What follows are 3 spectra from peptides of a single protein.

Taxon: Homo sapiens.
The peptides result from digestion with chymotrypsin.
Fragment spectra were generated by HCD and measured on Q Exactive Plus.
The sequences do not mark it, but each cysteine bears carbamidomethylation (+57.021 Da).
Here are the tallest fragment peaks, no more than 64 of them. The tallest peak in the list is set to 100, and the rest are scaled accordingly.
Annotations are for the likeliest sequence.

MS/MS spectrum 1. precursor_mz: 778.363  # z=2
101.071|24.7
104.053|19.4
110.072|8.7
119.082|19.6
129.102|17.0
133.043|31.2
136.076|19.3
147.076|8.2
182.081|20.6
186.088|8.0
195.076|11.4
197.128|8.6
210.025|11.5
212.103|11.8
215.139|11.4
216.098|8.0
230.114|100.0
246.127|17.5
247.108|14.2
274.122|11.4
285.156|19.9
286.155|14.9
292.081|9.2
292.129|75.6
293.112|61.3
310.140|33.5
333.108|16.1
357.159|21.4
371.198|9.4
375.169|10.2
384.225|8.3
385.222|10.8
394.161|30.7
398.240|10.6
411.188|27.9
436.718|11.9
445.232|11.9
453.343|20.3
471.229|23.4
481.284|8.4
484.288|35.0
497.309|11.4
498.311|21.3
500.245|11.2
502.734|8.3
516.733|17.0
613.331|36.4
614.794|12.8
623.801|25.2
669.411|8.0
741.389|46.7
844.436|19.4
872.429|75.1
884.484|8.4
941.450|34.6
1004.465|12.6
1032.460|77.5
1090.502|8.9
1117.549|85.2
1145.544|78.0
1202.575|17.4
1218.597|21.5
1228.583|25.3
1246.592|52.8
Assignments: imm. Q = 101.07, imm. M = 104.05, imm. C(cam) = 133.04, imm. Y = 136.08, y1 = 182.08, internal IT-H2O = 197.13, internal TQ-H2O = 212.10, internal IT = 215.14, internal TQ = 230.11, internal CI-CO = 246.13, internal CI = 274.12, internal MC = 292.08, y2-H2O = 292.13, y2-NH3 = 293.11, y2 = 310.14, internal CIT-H2O = 357.16, b6++ = 371.20, internal CIT = 375.17, b3 = 385.22, y3-NH3 = 394.16, y3 = 411.19, b7++ = 436.72, b4 = 484.29, b8++ = 516.73, b5 = 613.33, b10-H2O++ = 614.79, b10++ = 623.80, b6 = 741.39, a7 = 844.44, b7 = 872.43, a8 = 1004.47, b8 = 1032.46, a9 = 1117.55, b9 = 1145.54, a10 = 1218.60, b10-H2O = 1228.58, b10 = 1246.59
Candidate sequences: {"ERVVEQMCITQY": "98%"}

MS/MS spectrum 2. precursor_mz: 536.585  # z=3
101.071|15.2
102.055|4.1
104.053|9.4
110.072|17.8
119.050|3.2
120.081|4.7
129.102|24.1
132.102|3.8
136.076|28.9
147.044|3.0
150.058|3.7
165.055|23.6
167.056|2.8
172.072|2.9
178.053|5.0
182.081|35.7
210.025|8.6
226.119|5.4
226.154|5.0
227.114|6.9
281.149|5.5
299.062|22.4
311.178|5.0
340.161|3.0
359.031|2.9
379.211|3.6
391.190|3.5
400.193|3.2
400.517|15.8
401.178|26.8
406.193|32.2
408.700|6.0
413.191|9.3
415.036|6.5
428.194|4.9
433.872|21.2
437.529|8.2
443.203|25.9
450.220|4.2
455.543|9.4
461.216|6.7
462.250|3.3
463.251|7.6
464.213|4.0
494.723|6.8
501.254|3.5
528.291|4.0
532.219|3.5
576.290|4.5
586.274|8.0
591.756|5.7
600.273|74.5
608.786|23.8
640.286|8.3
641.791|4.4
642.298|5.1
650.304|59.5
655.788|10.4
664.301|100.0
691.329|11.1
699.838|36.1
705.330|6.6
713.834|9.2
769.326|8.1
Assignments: imm. Q = 101.07, imm. E = 102.06, imm. M = 104.05, imm. H = 110.07, imm. Y = 136.08, y1 = 182.08, y2 = 281.15, internal PNQ = 340.16, b3 = 401.18, b6++ = 413.19, b7++ = 494.72, b4 = 532.22, b9-NH3++ = 591.76, b9++ = 600.27, b10-NH3++ = 655.79, b10++ = 664.30, b11++ = 713.83
Candidate sequences: {"REN(+0.98)MHRYPNQVY": "95%"}

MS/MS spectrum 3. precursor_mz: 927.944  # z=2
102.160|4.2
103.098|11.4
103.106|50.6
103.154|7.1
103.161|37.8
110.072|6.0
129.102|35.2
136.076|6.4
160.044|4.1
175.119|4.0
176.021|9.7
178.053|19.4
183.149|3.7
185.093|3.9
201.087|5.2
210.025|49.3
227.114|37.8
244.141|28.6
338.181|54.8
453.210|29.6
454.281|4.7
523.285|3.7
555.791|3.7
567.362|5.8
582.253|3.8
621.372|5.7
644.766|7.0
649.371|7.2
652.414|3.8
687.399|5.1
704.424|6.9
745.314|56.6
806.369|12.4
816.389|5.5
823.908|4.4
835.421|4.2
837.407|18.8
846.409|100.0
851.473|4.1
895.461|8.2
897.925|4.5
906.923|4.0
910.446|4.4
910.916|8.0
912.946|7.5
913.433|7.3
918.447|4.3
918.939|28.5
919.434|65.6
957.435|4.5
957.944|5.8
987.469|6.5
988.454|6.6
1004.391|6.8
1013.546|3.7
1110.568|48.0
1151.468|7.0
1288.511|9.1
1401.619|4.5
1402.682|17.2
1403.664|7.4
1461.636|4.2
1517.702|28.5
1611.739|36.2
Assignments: imm. H = 110.07, imm. Y = 136.08, b2-NH3 = 227.11, b2 = 244.14, y2 = 338.18, y3 = 453.21, b4 = 454.28, b10++ = 555.79, b5 = 567.36, y4 = 582.25, y10++ = 644.77, b6-NH3 = 687.40, b6 = 704.42, y5 = 745.31, y13++ = 806.37, b14++ = 837.41, b7 = 851.47, p-H2O++ = 918.94, p-NH3++ = 919.43, y8 = 1004.39, b10 = 1110.57, y9 = 1151.47, y10 = 1288.51, y11 = 1401.62, b12 = 1402.68, b13 = 1517.70, y13 = 1611.74
Candidate sequences: {"SRPIIHFGSDYEDRY": "99%"}

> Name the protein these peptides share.
Major prion protein (PRNP, P04156).

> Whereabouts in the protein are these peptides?
SRPIIHFGSDYEDRY (135-149), RENMHRYPNQVY (151-162), ERVVEQMCITQY (207-218).

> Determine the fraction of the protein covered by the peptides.
15%, that is 39 of 253 residues.